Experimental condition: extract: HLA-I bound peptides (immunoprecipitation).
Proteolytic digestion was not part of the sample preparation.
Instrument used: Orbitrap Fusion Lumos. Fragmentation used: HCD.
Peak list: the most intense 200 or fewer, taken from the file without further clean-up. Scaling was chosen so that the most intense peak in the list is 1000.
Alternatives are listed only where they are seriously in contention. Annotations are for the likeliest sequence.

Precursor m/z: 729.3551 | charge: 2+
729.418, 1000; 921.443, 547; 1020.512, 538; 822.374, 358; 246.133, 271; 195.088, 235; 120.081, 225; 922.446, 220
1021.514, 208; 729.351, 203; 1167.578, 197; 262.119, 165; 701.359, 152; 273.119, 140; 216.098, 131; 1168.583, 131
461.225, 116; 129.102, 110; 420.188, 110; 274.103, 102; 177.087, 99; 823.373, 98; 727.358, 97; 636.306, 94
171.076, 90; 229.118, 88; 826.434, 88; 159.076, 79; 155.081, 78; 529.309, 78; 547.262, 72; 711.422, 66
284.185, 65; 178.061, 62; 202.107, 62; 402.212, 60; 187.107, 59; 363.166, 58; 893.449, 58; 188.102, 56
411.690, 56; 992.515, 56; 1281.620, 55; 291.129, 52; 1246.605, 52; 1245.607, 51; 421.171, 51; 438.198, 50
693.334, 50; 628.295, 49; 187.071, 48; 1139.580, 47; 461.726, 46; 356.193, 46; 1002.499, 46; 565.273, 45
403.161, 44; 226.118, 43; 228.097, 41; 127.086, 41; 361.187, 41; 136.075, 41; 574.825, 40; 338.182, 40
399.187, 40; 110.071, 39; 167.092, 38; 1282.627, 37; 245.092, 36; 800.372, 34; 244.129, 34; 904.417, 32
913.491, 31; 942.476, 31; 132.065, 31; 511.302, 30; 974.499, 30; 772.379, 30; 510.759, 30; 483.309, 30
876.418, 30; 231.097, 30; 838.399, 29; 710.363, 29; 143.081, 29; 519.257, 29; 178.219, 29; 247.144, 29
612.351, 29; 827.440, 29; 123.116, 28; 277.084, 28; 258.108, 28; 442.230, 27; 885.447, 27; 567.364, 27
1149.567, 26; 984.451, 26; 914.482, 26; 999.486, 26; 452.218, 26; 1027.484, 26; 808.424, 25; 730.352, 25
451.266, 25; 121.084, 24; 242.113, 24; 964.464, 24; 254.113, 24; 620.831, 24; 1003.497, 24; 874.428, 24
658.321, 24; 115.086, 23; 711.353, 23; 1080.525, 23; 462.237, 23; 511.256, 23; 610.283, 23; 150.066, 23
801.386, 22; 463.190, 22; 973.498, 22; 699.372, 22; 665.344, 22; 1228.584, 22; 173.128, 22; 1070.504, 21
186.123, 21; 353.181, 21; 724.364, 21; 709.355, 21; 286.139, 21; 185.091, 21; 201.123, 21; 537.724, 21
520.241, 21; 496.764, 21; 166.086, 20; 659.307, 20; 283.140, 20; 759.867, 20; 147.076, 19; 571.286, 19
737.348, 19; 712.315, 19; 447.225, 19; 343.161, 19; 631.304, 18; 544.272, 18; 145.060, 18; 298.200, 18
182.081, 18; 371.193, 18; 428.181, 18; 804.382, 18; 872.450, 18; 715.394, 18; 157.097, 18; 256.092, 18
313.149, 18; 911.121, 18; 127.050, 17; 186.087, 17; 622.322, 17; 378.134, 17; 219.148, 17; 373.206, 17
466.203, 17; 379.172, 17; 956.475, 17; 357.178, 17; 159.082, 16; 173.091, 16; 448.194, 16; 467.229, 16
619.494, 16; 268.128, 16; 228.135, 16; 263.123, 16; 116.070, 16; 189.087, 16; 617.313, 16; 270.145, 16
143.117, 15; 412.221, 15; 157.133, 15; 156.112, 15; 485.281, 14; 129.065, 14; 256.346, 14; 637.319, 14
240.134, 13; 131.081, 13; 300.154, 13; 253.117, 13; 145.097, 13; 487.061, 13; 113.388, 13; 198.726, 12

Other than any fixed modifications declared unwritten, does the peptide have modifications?
The answer is no.

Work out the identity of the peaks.
y2 at 177.087, y3 at 291.129, y4 at 438.198, b2 at 195.088, b4 at 379.172, b5 at 466.203, b6 at 565.273, b7 at 636.306, b8 at 693.334, b9 at 822.374, b9++ at 411.690, b10 at 921.443, b10++ at 461.225, b11 at 1020.512, b11++ at 510.759, b12 at 1167.578, b13 at 1281.620, y2-H2O at 159.076, y3-H2O at 273.119, y3-NH3 at 274.103, y4-H2O at 420.188, y4-NH3 at 421.171, y5-H2O at 519.257, y5-NH3 at 520.241, y8-H2O at 804.382, y10-H2O at 974.499, y13-H2O at 1245.607, y13-NH3 at 1246.605, b5-H2O at 448.194, b6-H2O at 547.262, b10-H2O++ at 452.218, b11-H2O at 1002.499, b12-H2O at 1149.567, a2 at 167.092, a10 at 893.449, a11 at 992.515, a12 at 1139.580, precursor++ at 729.351, internal-AG at 129.065, internal-PS-CO at 157.097, internal-PS at 185.091, internal-GE at 187.071, internal-SV at 187.107, internal-NT-CO at 188.102, internal-EV-CO at 201.123, internal-NT at 216.098, internal-VF-CO at 219.148, internal-VAG at 228.135, internal-EV at 229.118, internal-VF at 247.144, internal-AGE at 258.108, internal-FN at 262.119, internal-GEV-H2O at 268.128, internal-GEV at 286.139, internal-VAGE at 357.178, internal-VFN at 361.187, internal-FNT at 363.166, internal-PSSV at 371.193, internal-PSSVA at 442.230, internal-VFNT at 462.237, Imm-H at 110.071, Imm-F at 120.081, Imm-F isotope at 121.084, internal-FN isotope at 263.123, b10++ isotope at 461.726, b9 isotope at 823.373, b10 isotope at 922.446, b11-H2O isotope at 1003.497, b11 isotope at 1021.514, b12 isotope at 1168.583, b13 isotope at 1282.627

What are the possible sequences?
GHPSSVAGEVVFNTG
Certainty: almost certain, 99%
Other possibilities: none found

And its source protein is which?
Carbamoyl-phosphate synthase [ammonia], mitochondrial (CPS1, P31327), residues 62 to 76.

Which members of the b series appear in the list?
b2, b4, b5, b6, b7, b8, b9, b10, b11, b12 and b13.